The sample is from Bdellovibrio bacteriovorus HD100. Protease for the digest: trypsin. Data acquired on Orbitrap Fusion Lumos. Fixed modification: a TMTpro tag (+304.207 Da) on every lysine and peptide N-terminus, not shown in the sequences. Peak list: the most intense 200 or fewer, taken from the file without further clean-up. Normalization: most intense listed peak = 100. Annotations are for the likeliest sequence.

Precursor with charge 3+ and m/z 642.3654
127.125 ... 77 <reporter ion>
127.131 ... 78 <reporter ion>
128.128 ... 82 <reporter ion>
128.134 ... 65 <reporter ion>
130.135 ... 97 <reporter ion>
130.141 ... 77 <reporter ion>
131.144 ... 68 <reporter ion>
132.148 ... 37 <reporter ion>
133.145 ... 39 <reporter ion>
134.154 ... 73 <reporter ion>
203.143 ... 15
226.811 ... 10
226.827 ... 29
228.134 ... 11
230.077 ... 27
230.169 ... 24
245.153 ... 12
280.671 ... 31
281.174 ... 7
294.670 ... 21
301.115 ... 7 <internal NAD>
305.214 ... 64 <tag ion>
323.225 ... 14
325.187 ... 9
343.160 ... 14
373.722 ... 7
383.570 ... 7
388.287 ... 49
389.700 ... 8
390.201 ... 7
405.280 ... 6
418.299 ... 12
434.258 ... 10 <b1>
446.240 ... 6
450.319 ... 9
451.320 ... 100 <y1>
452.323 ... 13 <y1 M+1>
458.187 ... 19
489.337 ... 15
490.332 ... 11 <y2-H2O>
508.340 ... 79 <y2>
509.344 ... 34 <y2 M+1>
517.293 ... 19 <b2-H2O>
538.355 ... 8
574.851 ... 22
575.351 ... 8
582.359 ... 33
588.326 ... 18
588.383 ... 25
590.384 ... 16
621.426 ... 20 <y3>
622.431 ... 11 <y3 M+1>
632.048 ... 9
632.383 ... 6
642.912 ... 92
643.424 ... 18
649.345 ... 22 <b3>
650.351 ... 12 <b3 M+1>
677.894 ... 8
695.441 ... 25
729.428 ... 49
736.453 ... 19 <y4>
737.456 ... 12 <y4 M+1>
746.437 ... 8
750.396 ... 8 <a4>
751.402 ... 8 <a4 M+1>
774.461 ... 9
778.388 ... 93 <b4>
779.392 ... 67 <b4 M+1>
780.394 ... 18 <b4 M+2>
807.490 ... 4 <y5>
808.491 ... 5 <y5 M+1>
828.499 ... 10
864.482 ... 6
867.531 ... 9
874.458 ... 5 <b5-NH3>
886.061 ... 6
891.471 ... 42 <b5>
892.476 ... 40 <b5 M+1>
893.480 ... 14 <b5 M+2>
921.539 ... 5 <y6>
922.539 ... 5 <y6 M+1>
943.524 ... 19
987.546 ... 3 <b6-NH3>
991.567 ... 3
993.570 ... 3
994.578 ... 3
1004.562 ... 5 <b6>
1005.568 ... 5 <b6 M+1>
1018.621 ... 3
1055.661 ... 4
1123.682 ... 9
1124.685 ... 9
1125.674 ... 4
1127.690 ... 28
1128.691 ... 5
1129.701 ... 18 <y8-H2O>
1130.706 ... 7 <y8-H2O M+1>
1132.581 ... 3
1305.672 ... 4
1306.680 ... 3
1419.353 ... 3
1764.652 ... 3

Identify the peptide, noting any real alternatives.
ETNEILNADLGK
Certainty: firm, 99%